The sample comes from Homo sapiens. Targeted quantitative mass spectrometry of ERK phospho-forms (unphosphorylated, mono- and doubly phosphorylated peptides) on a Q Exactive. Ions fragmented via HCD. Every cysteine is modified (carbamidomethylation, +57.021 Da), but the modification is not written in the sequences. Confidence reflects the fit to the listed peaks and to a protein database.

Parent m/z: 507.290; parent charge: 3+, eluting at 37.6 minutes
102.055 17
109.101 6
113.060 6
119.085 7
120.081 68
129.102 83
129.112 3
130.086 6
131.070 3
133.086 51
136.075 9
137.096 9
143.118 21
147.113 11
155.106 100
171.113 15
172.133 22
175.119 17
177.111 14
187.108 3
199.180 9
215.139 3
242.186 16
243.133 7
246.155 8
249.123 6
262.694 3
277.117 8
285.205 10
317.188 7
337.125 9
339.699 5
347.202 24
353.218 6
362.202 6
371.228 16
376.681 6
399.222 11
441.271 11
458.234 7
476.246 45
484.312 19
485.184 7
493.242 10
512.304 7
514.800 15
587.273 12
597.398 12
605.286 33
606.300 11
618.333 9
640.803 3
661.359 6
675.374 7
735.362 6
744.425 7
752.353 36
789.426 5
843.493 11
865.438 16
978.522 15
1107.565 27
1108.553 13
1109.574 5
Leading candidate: (+43.01)-KLKELIFEETAR
Assignment confidence: favoured
Next best: KLK(+43.01)ELIFEETAR [outside chance]
These differ only in where the modification sits.
Protein: Mitogen-activated protein kinase 1 (MAPK1, P28482)
Location: 342-353
Species: Homo sapiens
Neutral mass: 1518.848 Da
What each peak is, assuming the first: 175.119 [y1] | 246.155 [y2] | 347.202 [y3] | 476.246 [y4] | 605.286 [y5] | 752.353 [y6] | 376.681 [y6^2+] | 865.438 [y7] | 978.522 [y8] | 1107.565 [y9] | 618.333 [y10^2+] | 458.234 [y4-18] | 587.273 [y5-18] | 353.218 [internal LKE-18] | 371.228 [internal LKE] | 484.312 [internal LKEL] | 102.055 [immonium E] | 120.081 [immonium F] | 129.112 [immonium R]